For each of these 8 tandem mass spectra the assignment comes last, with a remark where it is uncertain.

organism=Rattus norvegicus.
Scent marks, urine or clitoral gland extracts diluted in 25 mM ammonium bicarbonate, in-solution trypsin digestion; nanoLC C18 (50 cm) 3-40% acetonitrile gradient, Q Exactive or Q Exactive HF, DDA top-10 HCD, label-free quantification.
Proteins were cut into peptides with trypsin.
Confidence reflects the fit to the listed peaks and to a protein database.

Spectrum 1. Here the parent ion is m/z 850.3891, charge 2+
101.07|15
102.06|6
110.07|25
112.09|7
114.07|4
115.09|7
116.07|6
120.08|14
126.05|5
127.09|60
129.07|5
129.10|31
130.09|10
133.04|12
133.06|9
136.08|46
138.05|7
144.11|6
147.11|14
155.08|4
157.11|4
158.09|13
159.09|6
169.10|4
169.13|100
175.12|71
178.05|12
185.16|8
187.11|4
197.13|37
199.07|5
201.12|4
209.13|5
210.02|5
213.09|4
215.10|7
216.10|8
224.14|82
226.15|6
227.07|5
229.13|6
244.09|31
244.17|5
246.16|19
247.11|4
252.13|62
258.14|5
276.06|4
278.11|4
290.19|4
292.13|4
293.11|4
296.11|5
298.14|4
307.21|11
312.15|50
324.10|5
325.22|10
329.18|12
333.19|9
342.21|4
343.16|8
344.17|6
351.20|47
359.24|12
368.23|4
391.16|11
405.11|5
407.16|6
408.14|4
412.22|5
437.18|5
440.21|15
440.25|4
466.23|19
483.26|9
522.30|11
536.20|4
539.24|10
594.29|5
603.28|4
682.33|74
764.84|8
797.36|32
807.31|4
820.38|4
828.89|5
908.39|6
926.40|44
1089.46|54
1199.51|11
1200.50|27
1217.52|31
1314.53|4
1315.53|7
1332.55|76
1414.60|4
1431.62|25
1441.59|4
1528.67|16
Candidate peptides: {"(carb)-KPVDQYEDC(cam)YLAR": "favoured, 80%", "K(carb)PVDQYEDC(cam)YLAR": "outside chance, 10%"}
Positional isomers that this scan does not fully resolve.
What each peak is for the leading candidate:
| m/z | ion |
|---|---|
| 169.13 | internal PV-28 |
| 1332.55 | y10 |
| 682.33 | y5 |
| 175.12 | y1 |
| 252.13 | b2-17 |
| 1089.46 | y8 |
| 312.15 | internal PVD |
| 351.20 | b3-17 |
| 136.08 | imm(Y) |
| 926.40 | y7 |
| 197.13 | internal PV |
| 797.36 | y6 |
| 244.09 | internal DQ |
| 1217.52 | y9 |
| 1200.50 | y9-17 |
| 1431.62 | y11 |
| 246.16 | y2 |
| 466.23 | b4-17 |
| 1528.67 | y12 |
| 440.21 | internal PVDQ |
| 101.07 | imm(Q) |
| 158.09 | y1-17 |
| 359.24 | y3 |
| 133.04 | imm(C(cam)) |
| 522.30 | y4 |
| 1199.51 | y9-18 |
| 483.26 | b4 |
| 764.84 | y12^2 |
| 216.10 | internal DQ-28 |
| 343.16 | internal VDQ |
| 215.10 | internal VD |
| 112.09 | imm(R-17) |
| 1315.53 | y10-17 |
| 908.39 | y7-18 |
| 102.06 | imm(E) |
| 407.16 | internal DQY |
| 144.11 | a1 |
| 229.13 | y2-17 |
| 405.11 | internal EDC(cam) |
| 324.10 | internal C(cam)Y |
| 437.18 | internal C(cam)YL |
| 594.29 | b5-17 |
| 296.11 | internal C(cam)Y-28 |
| 342.21 | y3-17 |
| 293.11 | internal YE |
| 276.06 | internal DC(cam) |
| 536.20 | internal DQYE |
| 368.23 | b3 |
| 157.11 | y1-18 |
| 603.28 | internal PVDQY |
| 1414.60 | y11-17 |
| 292.13 | internal QY |
| 408.14 | internal YED |
| 1314.53 | y10-18 |
| 187.11 | internal VD-28 |

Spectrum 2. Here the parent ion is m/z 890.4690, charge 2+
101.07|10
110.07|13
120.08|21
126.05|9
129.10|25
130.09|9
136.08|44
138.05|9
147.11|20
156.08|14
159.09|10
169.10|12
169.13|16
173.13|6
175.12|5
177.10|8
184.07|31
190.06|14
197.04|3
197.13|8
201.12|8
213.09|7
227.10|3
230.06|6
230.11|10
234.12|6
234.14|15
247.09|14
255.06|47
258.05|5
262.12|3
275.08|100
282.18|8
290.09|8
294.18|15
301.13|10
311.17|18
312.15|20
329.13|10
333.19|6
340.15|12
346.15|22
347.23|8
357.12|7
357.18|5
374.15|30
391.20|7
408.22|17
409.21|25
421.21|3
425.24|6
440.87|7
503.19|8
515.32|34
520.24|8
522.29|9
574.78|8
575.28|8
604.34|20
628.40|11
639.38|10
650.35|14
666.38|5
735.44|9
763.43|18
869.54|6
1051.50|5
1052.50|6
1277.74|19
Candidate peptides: {"(cam)-C(cam)GVEPPVDIQLPALSK": "favoured, 70%"}
What each peak is:
| m/z | ion |
|---|---|
| 275.08 | b2 |
| 515.32 | y5 |
| 374.15 | b3 |
| 409.21 | internal PPVD |
| 129.10 | y1-18 |
| 346.15 | a3 |
| 147.11 | y1 |
| 312.15 | internal PVD |
| 1277.74 | y12 |
| 294.18 | internal PPV |
| 234.14 | y2 |
| 190.06 | a1 |
| 650.35 | internal PPVDIQ |
| 247.09 | a2 |
| 628.40 | y6 |
| 101.07 | imm(Q) |
| 639.38 | y12^2 |
| 130.09 | y1-17 |
| 522.29 | internal PPVDI |
| 282.18 | internal LPA |
| 347.23 | y3 |
| 503.19 | b4 |
| 869.54 | y8 |
| 425.24 | internal PVDI |
| 666.38 | internal PVDIQL |
| 357.18 | internal DIQ |

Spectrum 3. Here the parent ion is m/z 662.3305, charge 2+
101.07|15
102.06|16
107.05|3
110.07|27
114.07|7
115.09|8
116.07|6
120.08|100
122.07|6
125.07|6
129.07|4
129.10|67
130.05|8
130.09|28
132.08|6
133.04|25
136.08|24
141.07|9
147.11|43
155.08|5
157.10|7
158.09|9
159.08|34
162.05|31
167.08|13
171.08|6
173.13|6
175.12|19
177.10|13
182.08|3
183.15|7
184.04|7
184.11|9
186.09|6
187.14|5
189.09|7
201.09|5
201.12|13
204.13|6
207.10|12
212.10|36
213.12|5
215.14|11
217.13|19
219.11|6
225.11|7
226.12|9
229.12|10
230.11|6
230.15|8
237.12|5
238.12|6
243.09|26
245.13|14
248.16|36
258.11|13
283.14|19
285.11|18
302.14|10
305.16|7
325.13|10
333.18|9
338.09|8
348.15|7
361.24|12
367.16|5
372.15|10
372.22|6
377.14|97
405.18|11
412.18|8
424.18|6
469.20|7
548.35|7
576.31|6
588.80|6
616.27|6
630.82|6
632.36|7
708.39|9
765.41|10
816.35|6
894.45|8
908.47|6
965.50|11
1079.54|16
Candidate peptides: {"FPNAE(cam)FAEITK": "uncertain, 55%", "FPNAEFAE(cam)ITK": "outside chance, 20%"}
Positional isomers that this scan does not fully resolve.
What each peak is for the leading candidate:
| m/z | ion |
|---|---|
| 120.08 | imm(F) |
| 129.10 | y1-18 |
| 147.11 | y1 |
| 248.16 | y2 |
| 130.09 | y1-17 |
| 283.14 | internal PNA |
| 217.13 | a2 |
| 1079.54 | y9 |
| 102.06 | imm(E) |
| 245.13 | b2 |
| 361.24 | y3 |
| 405.18 | internal AE(cam)F |
| 965.50 | y8 |
| 372.15 | internal NAE(cam) |
| 708.39 | y6 |
| 894.45 | y7 |
| 230.15 | y2-18 |
| 469.20 | internal PNAE(cam) |
| 348.15 | internal FAE |
| 616.27 | b5 |
| 588.80 | y10^2 |

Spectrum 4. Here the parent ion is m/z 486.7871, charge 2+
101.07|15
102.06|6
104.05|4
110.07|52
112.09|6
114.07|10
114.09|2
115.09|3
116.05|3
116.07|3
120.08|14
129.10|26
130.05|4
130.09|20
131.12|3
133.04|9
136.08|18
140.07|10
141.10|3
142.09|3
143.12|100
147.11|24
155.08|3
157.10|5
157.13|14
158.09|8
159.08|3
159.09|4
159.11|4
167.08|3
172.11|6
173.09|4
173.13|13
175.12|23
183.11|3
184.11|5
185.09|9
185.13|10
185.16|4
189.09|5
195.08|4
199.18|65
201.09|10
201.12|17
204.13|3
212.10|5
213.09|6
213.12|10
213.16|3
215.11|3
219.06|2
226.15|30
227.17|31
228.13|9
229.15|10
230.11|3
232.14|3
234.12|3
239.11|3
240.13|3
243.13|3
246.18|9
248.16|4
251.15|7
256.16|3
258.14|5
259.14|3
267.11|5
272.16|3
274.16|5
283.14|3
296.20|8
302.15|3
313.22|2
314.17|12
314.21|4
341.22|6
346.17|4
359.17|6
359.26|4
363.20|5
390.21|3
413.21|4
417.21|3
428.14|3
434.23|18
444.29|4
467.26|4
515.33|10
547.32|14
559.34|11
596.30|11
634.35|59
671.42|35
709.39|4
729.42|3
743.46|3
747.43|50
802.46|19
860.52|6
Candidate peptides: {"(cam)-IMGVALVGR": "favoured, 75%"}
What each peak is:
| m/z | ion |
|---|---|
| 143.12 | a1 |
| 671.42 | y7 |
| 175.12 | y1 |
| 802.46 | y8 |
| 515.33 | y5 |
| 228.13 | internal GVA |
| 158.09 | y1-17 |
| 341.22 | internal GVAL |
| 112.09 | imm(R-17) |
| 359.17 | b3 |
| 274.16 | a2 |
| 104.05 | imm(M) |
| 444.29 | y4 |
| 215.11 | y2-17 |
| 232.14 | y2 |
| 302.15 | b2 |

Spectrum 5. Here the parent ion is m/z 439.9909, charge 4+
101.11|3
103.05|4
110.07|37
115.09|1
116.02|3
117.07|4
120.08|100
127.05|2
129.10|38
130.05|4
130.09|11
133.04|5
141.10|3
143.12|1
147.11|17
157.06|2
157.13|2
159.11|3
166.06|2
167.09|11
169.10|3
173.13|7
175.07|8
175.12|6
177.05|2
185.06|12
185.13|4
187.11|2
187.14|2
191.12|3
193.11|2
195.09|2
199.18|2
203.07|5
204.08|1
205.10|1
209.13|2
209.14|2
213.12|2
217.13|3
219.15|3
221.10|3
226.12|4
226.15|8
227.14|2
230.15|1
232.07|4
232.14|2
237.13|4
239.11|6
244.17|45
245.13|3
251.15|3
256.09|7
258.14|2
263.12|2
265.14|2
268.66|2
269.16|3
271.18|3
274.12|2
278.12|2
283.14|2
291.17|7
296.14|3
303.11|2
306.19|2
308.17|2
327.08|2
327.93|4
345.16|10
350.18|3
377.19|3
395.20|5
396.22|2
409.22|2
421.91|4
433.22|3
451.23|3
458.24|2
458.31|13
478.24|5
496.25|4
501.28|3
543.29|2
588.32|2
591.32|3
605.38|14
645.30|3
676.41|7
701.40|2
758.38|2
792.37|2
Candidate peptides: {"(cam)-SIHTLFGDKLC(cam)AIPK": "favoured, 70%"}
What each peak is:
| m/z | ion |
|---|---|
| 120.08 | imm(F) |
| 244.17 | y2 |
| 129.10 | y1-18 |
| 110.07 | imm(H) |
| 147.11 | y1 |
| 130.09 | y1-17 |
| 345.16 | internal LC(cam)A |
| 226.15 | y2-18 |
| 239.11 | internal HT |
| 395.20 | b3 |
| 133.04 | imm(C(cam)) |
| 478.24 | b4-18 |
| 496.25 | b4 |
| 117.07 | a1 |
| 185.13 | internal AI |
| 232.07 | internal C(cam)A |
| 101.11 | imm(K) |
| 221.10 | internal HT-18 |
| 501.28 | y9^2 |
| 591.32 | b5-18 |
| 251.15 | internal IH |
| 377.19 | b3-18 |
| 258.14 | b2 |
| 701.40 | y6 |
| 274.12 | internal LC(cam) |
| 588.32 | y5 |
| 227.14 | y2-17 |
| 458.24 | internal LC(cam)AI |
| 157.13 | internal AI-28 |
| 205.10 | internal FG |
| 230.15 | a2 |
| 204.08 | internal C(cam)A-28 |

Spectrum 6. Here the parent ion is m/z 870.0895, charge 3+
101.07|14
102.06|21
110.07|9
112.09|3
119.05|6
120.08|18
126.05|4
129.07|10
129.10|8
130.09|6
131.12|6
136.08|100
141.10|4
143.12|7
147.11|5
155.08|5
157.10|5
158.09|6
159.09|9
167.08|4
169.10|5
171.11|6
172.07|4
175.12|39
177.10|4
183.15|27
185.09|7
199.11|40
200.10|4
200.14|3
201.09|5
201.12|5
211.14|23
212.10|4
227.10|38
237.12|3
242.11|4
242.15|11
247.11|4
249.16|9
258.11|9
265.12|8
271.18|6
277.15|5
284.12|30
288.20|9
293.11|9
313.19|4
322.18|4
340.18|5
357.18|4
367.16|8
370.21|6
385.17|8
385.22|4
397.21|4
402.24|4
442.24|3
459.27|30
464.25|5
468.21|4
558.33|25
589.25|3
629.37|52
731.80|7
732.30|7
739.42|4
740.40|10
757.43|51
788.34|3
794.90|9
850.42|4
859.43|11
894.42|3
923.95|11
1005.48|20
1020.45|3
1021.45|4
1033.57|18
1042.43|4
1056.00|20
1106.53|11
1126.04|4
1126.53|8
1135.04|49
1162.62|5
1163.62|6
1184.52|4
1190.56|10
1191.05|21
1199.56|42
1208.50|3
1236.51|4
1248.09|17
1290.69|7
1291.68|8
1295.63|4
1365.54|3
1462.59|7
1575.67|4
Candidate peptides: not identified

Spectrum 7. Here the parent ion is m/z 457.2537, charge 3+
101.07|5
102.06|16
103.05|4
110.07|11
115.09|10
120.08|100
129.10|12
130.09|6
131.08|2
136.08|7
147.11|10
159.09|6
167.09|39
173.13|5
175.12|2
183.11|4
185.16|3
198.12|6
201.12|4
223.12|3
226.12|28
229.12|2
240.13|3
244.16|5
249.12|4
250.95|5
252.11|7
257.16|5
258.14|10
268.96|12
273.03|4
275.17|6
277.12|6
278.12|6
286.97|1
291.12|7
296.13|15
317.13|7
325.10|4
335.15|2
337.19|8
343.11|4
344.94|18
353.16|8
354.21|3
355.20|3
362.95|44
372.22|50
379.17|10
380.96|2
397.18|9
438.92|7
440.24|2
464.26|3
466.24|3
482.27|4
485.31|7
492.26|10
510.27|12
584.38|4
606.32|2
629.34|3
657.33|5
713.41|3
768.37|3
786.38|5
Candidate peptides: {"(cam)-HTTIFEVLPQK": "uncertain, 40%", "H(cam)TTIFEVLPQK": "outside chance, 30%"}
Positional isomers that this scan does not fully resolve.
What each peak is for the leading candidate:
| m/z | ion |
|---|---|
| 120.08 | imm(F) |
| 372.22 | y3 |
| 167.09 | a1 |
| 226.12 | internal PQ |
| 102.06 | imm(E) |
| 296.13 | b2 |
| 129.10 | y1-18 |
| 510.27 | b4 |
| 110.07 | imm(H) |
| 147.11 | y1 |
| 258.14 | y2-17 |
| 492.26 | b4-18 |
| 379.17 | b3-18 |
| 397.18 | b3 |
| 485.31 | y4 |
| 198.12 | internal PQ-28 |
| 275.17 | y2 |
| 130.09 | y1-17 |
| 278.12 | b2-18 |
| 277.12 | internal FE |
| 257.16 | y2-18 |
| 657.33 | b5 |
| 786.38 | b6 |
| 101.07 | imm(Q) |
| 249.12 | internal FE-28 |
| 482.27 | a4 |
| 201.12 | internal EV-28 |
| 584.38 | y5 |
| 354.21 | y3-18 |
| 629.34 | a5 |
| 355.20 | y3-17 |
| 768.37 | b6-18 |
| 713.41 | y6 |
| 229.12 | internal EV |

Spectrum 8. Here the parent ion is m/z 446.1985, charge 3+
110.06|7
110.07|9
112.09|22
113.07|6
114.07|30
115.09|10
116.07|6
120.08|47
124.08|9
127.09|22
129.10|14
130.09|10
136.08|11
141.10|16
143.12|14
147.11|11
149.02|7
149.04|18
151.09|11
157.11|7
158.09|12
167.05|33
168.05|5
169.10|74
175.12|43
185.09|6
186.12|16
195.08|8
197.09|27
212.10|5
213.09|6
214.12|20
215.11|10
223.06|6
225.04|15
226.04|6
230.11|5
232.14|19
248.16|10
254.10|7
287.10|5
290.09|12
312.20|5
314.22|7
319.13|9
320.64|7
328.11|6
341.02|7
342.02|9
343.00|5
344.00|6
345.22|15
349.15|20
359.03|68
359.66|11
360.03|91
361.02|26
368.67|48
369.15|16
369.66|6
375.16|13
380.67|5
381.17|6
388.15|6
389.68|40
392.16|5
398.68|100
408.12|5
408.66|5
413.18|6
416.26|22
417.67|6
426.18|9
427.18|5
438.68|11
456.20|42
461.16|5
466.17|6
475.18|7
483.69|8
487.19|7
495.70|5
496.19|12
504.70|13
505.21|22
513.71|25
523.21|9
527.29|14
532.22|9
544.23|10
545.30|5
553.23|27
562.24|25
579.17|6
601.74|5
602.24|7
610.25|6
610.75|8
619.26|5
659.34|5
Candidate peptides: {"VNPDDVGGEALGR, carrying a calcium ion in place of two protons (+37.947 Da) at an undetermined site": "probable, 90%"}
What each peak is:
| m/z | ion |
|---|---|
| 398.68 | y8^2 |
| 175.12 | y1 |
| 456.20 | y9^2 |
| 389.68 | y8-18^2 |
| 197.09 | b2-17 |
| 553.23 | y11-18^2 |
| 562.24 | y11^2 |
| 513.71 | y10^2 |
| 112.09 | imm(R-17) |
| 416.26 | y4 |
| 214.12 | b2 |
| 349.15 | y7^2 |
| 232.14 | y2 |
| 186.12 | a2 |
| 345.22 | y3 |
| 504.70 | y10-18^2 |
| 375.16 | y11^3 |
| 158.09 | y1-17 |
| 215.11 | y2-17 |
| 523.21 | b5-18 |
| 610.75 | y12-17^2 |
| 157.11 | y1-18 |
| 320.64 | y6^2 |
| 413.18 | y12^3 |
| 328.11 | internal PDD |
| 610.25 | y12-18^2 |
| 619.26 | y12^2 |
| 427.18 | internal PDDV |